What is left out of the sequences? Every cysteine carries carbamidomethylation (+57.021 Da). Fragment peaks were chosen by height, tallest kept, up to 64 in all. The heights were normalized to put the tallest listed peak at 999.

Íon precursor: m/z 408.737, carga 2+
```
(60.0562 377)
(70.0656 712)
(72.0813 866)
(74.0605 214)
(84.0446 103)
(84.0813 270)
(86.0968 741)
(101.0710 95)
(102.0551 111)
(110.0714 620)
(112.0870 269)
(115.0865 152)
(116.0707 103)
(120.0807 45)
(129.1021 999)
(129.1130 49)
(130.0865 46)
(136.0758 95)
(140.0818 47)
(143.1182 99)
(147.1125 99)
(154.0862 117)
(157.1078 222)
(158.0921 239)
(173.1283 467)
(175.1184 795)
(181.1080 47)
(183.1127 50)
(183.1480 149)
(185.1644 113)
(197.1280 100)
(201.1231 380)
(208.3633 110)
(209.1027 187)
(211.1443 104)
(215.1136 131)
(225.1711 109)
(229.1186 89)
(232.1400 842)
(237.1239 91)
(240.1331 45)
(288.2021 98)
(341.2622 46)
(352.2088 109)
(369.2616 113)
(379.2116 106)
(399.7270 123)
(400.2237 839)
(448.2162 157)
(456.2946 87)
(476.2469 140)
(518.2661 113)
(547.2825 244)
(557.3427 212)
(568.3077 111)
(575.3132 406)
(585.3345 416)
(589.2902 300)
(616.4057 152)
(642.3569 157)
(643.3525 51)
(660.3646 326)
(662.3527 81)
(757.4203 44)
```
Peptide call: RLVSEGR
Assignment confidence: secure
Modified residues: none | Explained intensity: 48% | Bond coverage: 6 of 6 | From protein: Aminopeptidase N (RAM_34975, A0A9R0P384) | Residues: 833-839 | Order taken from the database: none
Annotated peaks:
mz,ion
72.08,immonium V
232.14,y(2)
400.22,p-NH3(2+)
175.12,y(1)
86.10,immonium L/I
585.33,b(5)
660.36,y(6)
112.09,immonium R-NH3
547.28,y(5)
158.09,y(1)-NH3
157.11,y(1)-H2O
557.34,a(5)
448.22,y(4)
642.36,b(6)
215.11,y(2)-NH3
399.73,p-H2O(2+)
369.26,b(3)
568.31,b(5)-NH3
102.06,immonium E
84.04,immonium E-H2O
456.29,b(4)
129.11,a(1)
341.26,a(3)

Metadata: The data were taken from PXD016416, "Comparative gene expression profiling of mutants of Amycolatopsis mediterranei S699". Species sampled: Amycolatopsis mediterranei S699. Proteome profiling compares wild type Amycolatopsis mediterranei S699 with the mutant DCO#34, which produces 24-desmethylrifamycin B, at 42 h and 96 h of growth to study how rifamycin and its analog are made. A strain that does not produce the analog serves as negative control. Conditions of this sample: material: cells. The protein sample was treated with trypsin for digestion. Spectra were acquired on Q Exactive.